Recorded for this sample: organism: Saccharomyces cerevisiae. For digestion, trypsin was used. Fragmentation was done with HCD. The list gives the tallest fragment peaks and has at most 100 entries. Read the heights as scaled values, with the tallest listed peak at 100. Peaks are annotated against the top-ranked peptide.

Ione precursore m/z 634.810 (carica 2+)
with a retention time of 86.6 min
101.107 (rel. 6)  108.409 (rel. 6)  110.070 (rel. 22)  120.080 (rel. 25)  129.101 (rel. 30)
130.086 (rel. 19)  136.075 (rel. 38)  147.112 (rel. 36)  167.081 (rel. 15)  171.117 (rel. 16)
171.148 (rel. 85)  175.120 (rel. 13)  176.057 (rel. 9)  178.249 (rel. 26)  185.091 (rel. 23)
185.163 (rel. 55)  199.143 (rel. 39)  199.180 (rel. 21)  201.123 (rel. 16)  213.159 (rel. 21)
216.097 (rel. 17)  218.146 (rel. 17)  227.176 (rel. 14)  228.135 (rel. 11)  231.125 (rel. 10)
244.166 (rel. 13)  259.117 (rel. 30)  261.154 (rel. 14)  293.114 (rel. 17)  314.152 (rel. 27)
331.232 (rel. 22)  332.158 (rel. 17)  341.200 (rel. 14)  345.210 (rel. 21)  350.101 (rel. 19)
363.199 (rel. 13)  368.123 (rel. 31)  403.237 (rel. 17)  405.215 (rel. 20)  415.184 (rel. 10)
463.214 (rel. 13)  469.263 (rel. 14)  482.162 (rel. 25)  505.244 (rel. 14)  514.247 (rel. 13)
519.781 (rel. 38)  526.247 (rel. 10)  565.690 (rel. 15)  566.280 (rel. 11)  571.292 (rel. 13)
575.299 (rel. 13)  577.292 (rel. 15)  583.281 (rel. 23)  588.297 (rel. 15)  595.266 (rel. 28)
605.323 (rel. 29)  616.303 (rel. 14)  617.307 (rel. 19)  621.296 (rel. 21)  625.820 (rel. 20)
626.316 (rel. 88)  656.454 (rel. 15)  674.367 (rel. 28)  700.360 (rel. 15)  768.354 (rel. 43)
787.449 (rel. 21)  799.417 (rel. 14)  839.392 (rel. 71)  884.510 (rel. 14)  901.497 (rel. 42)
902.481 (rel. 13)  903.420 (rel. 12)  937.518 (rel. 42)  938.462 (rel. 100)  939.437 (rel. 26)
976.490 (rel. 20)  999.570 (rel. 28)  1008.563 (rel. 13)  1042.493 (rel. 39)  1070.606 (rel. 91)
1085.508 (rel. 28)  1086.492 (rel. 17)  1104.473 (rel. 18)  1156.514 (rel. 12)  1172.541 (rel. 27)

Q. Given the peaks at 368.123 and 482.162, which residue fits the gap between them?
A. The interval measures 114.039 and matches asparagine (N), residue mass 114.043.

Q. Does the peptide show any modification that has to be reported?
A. Negative.

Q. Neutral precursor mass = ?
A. Evaluating 2 × (m/z − 1.00728) gives 1267.605 Da.

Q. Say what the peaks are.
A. y(1) +K at 147.11; y(2) +A at 218.15; y(3) +L at 331.23; y(5) +ED at 575.30; y(6) +V at 674.37; y(7) +L at 787.45; y(8) +N at 901.50; y(9)++ +H at 519.78; y(10)++ +D at 577.29; b(3) +DDH at 368.12; b(4) +N at 482.16; y(1)-H2O at 129.10; y(1)-NH3 at 130.09; y(2)-NH3 at 201.12; b(3)-H2O at 350.10; b(10)-H2O at 1104.47; imm. K at 101.11; imm. H at 110.07

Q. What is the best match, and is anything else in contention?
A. DDHNLVEDLAK - 99%

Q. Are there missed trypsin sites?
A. None.

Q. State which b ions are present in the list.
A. b3 and b4.

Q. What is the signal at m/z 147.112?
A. m/z 147.112 is labelled y(1), which refers to the last residue (K), charge 1+.

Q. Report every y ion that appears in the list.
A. y1, y2, y3, y5, y6, y7, y8, y9 and y10.